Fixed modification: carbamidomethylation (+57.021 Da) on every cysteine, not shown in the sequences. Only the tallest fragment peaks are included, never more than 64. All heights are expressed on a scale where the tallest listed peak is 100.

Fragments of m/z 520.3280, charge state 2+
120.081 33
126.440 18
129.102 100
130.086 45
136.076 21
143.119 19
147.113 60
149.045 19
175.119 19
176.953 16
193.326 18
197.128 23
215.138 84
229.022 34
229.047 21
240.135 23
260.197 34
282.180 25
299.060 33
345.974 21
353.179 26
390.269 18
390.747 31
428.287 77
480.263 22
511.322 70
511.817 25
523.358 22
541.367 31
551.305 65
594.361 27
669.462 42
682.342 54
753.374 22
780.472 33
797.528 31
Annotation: y1 +K (147.11), y2 +L (260.20), y4 +PA (428.29), y5 +L (541.37), y6 +K (669.46), y7 +Q (797.53), b7 (780.47), y1-H2O (129.10), y1-NH3 (130.09), y7-NH3^2 (390.75), b3-H2O (353.18), b5-H2O (594.36), a2 (215.14), precursor-H2O^2 (511.32), precursor-NH3^2 (511.82), internal-LPA (282.18)
ID: ELQKLPALK
ID confidence: secure, 99%
Other contenders: none close
Modifications: none | Elemental formula: C48H86N12O13 | Theoretical neutral mass: 1038.6437 Da | Bond coverage: 6 of 8 | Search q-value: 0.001 | Source protein: Serine/threonine-protein phosphatase 2A 56 kDa regulatory subunit delta isoform (PPP2R5D, Q14738) | Location: 99-107 | Taxon: Homo sapiens | Precursor neutral mass: 1038.641 Da

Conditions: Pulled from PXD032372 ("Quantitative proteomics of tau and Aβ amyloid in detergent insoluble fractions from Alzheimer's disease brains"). The sample originates from Homo sapiens. Recorded for this sample: material: frontal cortex; clinical group: Alzheimer's disease. Digestion was done with trypsin. Mass spectrometer: Orbitrap Eclipse. Fragmentation method: HCD.